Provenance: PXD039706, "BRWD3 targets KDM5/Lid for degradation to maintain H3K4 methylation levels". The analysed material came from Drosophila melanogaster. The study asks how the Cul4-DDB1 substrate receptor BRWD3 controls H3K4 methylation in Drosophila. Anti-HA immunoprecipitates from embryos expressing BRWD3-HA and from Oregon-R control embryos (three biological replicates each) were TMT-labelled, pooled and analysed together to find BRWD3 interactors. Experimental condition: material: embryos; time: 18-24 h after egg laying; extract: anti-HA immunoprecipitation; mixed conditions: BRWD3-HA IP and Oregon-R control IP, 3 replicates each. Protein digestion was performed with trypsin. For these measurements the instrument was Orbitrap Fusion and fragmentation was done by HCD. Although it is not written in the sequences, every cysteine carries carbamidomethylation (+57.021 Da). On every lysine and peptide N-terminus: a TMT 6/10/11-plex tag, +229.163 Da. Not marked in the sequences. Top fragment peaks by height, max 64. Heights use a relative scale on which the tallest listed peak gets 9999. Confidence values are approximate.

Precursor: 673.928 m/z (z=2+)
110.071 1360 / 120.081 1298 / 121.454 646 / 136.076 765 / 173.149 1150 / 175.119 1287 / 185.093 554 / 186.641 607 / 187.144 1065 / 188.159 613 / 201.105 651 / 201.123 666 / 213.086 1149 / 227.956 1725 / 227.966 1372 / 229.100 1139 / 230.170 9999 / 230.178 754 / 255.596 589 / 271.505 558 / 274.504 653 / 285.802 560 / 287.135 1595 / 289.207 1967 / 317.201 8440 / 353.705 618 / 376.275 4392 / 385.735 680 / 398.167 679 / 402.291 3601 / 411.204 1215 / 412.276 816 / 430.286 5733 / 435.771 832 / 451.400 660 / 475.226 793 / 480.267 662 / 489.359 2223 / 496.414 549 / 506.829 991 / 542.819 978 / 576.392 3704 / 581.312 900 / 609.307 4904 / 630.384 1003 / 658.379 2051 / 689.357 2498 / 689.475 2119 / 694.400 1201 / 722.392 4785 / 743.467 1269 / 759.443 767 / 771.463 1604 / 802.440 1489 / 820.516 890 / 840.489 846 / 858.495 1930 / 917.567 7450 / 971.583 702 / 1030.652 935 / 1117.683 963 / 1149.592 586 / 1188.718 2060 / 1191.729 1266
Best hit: SLPMLSIK
ID confidence: 99%
Alternatives: none
Calculated monoisotopic mass: 1345.8409 Da; Matched intensity: 58%; Cleavages seen: 7 of 7; Neutral mass: 1345.841 Da; Specificity: one end was not made by the enzyme; Stretches of unproven order: none
Marked peaks: 376.28 y1, 489.36 y2, 576.39 y3, 689.48 y4, 820.52 y5, 917.57 y6, 1030.65 y7, 317.20 b1, 430.29 b2, 658.38 b4, 771.46 b5, 858.50 b6, 971.58 b7, 506.83 y7-H2O^2+, 412.28 b2-H2O, 840.49 b6-H2O, 289.21 a1, 402.29 a2, 630.38 a4, 743.47 a5, 201.11 int PM-CO, 201.12 int LS, 229.10 int PM, 230.17 intact tag